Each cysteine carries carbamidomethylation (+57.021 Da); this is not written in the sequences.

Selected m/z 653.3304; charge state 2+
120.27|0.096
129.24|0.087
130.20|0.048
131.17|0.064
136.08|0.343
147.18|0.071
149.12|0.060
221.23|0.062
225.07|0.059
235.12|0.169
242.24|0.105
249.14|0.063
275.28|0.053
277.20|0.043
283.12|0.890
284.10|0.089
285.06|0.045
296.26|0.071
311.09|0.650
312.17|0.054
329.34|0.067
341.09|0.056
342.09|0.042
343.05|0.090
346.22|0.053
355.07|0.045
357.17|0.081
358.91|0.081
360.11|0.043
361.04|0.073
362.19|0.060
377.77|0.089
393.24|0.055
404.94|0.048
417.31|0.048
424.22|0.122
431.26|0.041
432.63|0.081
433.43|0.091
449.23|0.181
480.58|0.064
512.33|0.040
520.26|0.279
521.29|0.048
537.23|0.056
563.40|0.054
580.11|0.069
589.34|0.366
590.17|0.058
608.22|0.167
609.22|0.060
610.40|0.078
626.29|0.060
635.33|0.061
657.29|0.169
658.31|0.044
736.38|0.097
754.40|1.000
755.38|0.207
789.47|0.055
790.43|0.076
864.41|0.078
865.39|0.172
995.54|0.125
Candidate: FYLQPHASSGAK
Chance of being right: 99%
Formula: C60H88N16O17 | Calculated monoisotopic mass: 1304.6513 Da | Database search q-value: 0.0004 | Protein's organism: Homo sapiens | Order not fixed by the main ion series: F1-Y2, G10-A11
Fragment annotation: y1 at 147.18 | y3 at 275.28 | y4 at 362.19 | y5 at 449.23 | y6 at 520.26 | y7 at 657.29 | y7++ at 329.34 | y8 at 754.40 | y8++ at 377.77 | y10 at 995.54 | b2 at 311.09 | b3 at 424.22 | y5-H2O at 431.26 | y8-H2O at 736.38 | y9-H2O at 864.41 | y9-NH3 at 865.39 | a2 at 283.12 | immonium Y at 136.08 | y6 isotope at 521.29 | y7 isotope at 658.31 | y8 isotope at 755.38

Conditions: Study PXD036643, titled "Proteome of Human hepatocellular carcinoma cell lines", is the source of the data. Taxonomy: Homo sapiens. The sample: run type: fraction series; strain: HCCLM3; material: cultured cells; health: hepatocellular carcinoma; medium: DMEM with 10% fetal bovine serum; extract: whole-cell lysate tryptic peptides, high-pH reversed-phase fractionated; fraction: 5. Peptides were produced with trypsin as the protease. Measured on Q Exactive HF (HCD). Fragments were measured at unit resolution, so match them within 0.5 m/z.